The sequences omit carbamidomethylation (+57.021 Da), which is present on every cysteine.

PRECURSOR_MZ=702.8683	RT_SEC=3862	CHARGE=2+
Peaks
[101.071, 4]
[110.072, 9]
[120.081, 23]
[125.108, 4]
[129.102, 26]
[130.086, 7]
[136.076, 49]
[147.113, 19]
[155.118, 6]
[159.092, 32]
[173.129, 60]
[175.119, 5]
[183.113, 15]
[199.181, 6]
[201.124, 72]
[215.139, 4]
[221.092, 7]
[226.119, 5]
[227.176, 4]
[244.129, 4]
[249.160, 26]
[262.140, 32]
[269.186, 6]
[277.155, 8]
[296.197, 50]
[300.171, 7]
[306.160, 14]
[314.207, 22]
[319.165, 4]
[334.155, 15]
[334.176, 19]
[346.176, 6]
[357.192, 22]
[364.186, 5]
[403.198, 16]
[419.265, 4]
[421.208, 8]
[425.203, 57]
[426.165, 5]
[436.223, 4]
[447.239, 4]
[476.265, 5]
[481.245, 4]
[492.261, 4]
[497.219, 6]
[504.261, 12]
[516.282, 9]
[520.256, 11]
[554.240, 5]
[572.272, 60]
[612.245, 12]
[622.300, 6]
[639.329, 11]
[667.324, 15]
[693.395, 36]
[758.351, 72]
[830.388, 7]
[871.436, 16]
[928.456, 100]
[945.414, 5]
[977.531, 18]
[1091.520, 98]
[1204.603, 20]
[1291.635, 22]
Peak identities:
147.113,y1
262.140,y2
425.203,y3
572.272,y4
758.351,y5
871.436,y6
436.223,y6²⁺
928.456,y7
1091.520,y8
1204.603,y9
1291.635,y10
201.124,b2
314.207,b3
129.102,y1-H2O
130.086,y1-NH3
244.129,y2-H2O
183.113,b2-H2O
296.197,b3-H2O
516.282,b5-H2O
173.129,a2
221.092,int. YG
249.160,int. IY-CO
277.155,int. IY
300.171,int. IW
306.160,int. WF-CO
334.155,int. WF
334.176,int. IYG
346.176,int. SIY-H2O
357.192,int. GIW
364.186,int. SIY
421.208,int. SIYG
426.165,int. FYD
447.239,int. IWF
497.219,int. WFY
504.261,int. GIWF
520.256,int. YGIW
612.245,int. WFYD
120.081,immonium F
136.076,immonium Y
159.092,immonium W
Possible sequences: {"LSIYGIWFYDK": 0.99}
Mods: none | Calculated mass: 1403.7125 Da | Intensity explained: 85% | Protein match: mRNA-decapping enzyme 1B (DCP1B, Q8IZD4) | Protein positions: 107-117 | Organism: Homo sapiens | Precursor neutral mass: 1403.722 Da

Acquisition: The sample was prepared from Homo sapiens. Experimental condition: strain: HEK293; material: cells; fraction: 08. Protease for the digest: trypsin. The fragments were produced by HCD.